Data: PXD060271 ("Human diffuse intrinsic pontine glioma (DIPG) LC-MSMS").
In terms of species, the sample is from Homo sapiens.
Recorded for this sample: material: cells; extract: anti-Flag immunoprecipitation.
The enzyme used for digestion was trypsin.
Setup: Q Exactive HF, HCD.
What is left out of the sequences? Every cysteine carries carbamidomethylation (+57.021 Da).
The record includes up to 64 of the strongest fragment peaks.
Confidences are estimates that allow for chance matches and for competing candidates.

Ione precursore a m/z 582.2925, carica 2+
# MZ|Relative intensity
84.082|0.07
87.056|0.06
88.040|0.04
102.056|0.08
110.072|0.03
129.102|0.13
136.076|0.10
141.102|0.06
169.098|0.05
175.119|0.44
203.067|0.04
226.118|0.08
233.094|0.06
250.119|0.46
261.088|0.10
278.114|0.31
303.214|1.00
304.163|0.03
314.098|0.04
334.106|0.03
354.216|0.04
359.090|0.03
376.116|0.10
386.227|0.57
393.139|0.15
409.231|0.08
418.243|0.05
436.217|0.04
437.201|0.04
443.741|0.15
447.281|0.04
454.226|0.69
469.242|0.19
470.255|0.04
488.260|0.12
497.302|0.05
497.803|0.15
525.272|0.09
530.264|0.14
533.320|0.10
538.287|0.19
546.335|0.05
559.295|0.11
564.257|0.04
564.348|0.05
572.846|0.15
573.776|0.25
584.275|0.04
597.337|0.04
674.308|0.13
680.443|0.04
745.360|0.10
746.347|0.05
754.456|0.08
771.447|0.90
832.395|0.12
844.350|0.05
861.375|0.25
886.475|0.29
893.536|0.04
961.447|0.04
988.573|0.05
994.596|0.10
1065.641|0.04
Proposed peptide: NYDPQKDKR, probability 99%
PTMs: none
Elemental formula: C49H78N16O17
Monoisotopic mass: 1162.5731 Da
Precursor error: -2.3 ppm
Matched intensity: 64%
Bond coverage: 7 of 8
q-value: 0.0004
Protein's organism: Homo sapiens
Annotated peaks: 84.082 -> immonium K-NH3, 87.056 -> a1, 88.040 -> immonium D, 136.076 -> immonium Y, 175.119 -> y1, 226.118 -> internal PQ, 250.119 -> a2, 261.088 -> b2-NH3, 278.114 -> b2, 303.214 -> y2, 354.216 -> internal PQK, 376.116 -> b3-NH3, 386.227 -> y6(2+), 393.139 -> b3, 418.243 -> y3, 443.741 -> y7(2+), 469.242 -> internal DPQK, 525.272 -> y8(2+), 546.335 -> y4, 573.776 -> precursor-NH3(2+), 597.337 -> internal PQKDK, 746.347 -> b6, 771.447 -> y6, 844.350 -> b7-NH3, 861.375 -> b7, 886.475 -> y7